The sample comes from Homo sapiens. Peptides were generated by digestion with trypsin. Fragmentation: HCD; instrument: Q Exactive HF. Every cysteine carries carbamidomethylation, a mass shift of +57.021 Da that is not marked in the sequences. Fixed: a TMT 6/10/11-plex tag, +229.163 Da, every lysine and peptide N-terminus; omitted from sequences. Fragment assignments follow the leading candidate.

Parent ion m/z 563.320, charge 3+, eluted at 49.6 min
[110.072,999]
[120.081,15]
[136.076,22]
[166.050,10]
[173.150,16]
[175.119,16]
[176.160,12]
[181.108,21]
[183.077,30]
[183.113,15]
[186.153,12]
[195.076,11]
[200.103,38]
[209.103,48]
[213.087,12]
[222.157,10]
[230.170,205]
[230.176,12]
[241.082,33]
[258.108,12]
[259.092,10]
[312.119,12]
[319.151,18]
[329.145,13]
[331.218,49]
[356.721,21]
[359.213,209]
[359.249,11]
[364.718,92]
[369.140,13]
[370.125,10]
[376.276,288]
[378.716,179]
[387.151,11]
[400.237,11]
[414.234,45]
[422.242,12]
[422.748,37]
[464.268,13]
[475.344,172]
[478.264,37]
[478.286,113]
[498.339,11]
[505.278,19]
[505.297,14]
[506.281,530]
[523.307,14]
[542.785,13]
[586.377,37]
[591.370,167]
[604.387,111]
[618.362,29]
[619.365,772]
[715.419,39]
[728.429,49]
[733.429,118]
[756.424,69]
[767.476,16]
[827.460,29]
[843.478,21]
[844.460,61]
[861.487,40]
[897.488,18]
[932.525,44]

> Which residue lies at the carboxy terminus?
Residue: lysine (K).

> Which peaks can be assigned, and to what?
ion	m/z
H immonium	110.072
F immonium	120.081
internal HA-CO	181.108
internal AQ	200.103
internal HA	209.103
whole tag	230.170
internal EE-H2O	241.082
internal QE	258.108
internal EE	259.092
internal AQE	329.145
a1	331.218
b1	359.213
y1-NH3	359.249
internal QEE-H2O	369.140
y1	376.276
b4++	378.716
internal QEE	387.151
b5++	414.234
y5-H2O++	422.242
y2	475.344
b6++	478.264
a2	478.286
b2	506.281
b7++	542.785
y3-H2O	586.377
a3	591.370
y3	604.387
b3	619.365
y4-H2O	715.419
a4	728.429
y4	733.429
b4	756.424
b5	827.460
y5-H2O	843.478
y5-NH3	844.460
y5	861.487
y6	932.525

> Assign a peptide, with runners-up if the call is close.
{"EFLHAQEEVK": 0.99}

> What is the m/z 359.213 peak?
You are looking at b1 at m/z 359.213, which corresponds to the first residue (E), charge 1+.